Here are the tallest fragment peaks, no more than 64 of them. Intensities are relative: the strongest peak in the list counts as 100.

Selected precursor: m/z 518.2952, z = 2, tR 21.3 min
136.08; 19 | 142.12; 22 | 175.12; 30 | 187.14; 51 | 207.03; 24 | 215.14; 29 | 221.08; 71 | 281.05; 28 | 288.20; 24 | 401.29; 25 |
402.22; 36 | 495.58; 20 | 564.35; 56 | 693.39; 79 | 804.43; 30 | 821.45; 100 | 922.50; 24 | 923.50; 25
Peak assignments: 136.08 = immonium Y, 175.12 = y1, 187.14 = a2, 215.14 = b2, 288.20 = y2, 401.29 = y3, 402.22 = y6-H2O(2+), 564.35 = y4, 693.39 = y5, 804.43 = y6-NH3, 821.45 = y6, 922.50 = y7, 923.50 = y7 M+1
Peptide: LTQEYLIR
P(correct): 99%
PTMs: none | Precursor error: -0.2 ppm | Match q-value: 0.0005 | Order taken from the database: none

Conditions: Sample details: material: biological traces on historical clothing; extract: SDS-PAGE single band, trypsin digest. Digestion enzyme: trypsin. Measured on Orbitrap Astral.